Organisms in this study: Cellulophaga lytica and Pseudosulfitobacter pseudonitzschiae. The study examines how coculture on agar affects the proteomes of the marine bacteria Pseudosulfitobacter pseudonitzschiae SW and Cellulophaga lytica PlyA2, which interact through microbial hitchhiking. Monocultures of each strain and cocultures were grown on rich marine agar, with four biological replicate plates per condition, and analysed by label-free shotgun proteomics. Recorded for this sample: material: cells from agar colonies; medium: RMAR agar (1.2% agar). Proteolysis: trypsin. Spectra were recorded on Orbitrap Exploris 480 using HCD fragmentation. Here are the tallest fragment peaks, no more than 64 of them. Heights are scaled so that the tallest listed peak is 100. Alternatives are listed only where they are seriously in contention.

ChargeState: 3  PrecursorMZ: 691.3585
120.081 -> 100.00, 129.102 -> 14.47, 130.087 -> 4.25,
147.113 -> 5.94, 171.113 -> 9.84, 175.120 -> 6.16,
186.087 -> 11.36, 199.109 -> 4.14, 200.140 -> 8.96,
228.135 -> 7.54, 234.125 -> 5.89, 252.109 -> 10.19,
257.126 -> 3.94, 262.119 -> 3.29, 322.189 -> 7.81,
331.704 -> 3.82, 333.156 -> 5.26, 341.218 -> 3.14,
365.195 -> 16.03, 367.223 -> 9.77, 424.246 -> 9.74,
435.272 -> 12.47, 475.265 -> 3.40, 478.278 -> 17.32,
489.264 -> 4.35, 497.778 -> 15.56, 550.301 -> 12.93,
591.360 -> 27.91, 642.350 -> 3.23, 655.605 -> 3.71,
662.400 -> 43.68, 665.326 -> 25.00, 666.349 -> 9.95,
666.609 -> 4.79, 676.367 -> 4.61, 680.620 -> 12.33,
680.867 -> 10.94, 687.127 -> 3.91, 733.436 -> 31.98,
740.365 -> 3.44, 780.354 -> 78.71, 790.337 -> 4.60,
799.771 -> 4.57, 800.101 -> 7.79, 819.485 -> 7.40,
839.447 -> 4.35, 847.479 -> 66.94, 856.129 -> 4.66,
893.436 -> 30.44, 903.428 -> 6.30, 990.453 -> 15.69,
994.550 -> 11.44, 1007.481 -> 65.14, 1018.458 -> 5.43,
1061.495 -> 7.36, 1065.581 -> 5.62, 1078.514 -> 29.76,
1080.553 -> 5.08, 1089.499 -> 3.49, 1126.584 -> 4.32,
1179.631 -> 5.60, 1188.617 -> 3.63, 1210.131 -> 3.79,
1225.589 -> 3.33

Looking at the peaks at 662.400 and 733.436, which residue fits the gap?
gap=71.036; residue=alanine (A); residue mass=71.037

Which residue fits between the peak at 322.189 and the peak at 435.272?
The separation is 113.083, consistent with leucine or isoleucine (L/I) at residue mass 113.084.

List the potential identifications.
- NHLLLAANFANIDDDIFR: 0.99

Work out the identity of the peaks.
120.081: immonium F, 175.120: y1, 186.087: AN internal, 200.140: NI-CO internal, 228.135: NI internal, 234.125: NF-CO internal, 252.109: b2, 257.126: AAN internal, 262.119: NF internal, 322.189: y2, 331.704: b6++, 333.156: ANF internal, 365.195: b3, 367.223: b7++, 424.246: b8++, 435.272: y3, 478.278: b4, 489.264: b9-NH3++, 497.778: b9++, 550.301: y4, 591.360: b5, 662.400: b6, 665.326: y5, 733.436: b7, 780.354: y6, 819.485: a8, 847.479: b8, 893.436: y7, 990.453: y8-NH3, 994.550: b9, 1007.481: y8, 1061.495: y9-NH3, 1065.581: b10, 1078.514: y9, 1179.631: b11, 1225.589: y10

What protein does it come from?
Patatin (Celly_1076, F0REV0, Cellulophaga lytica), residues 687 to 704.

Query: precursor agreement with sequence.
The calculated value is m/z 691.3568, and the resulting error is +2.4 ppm.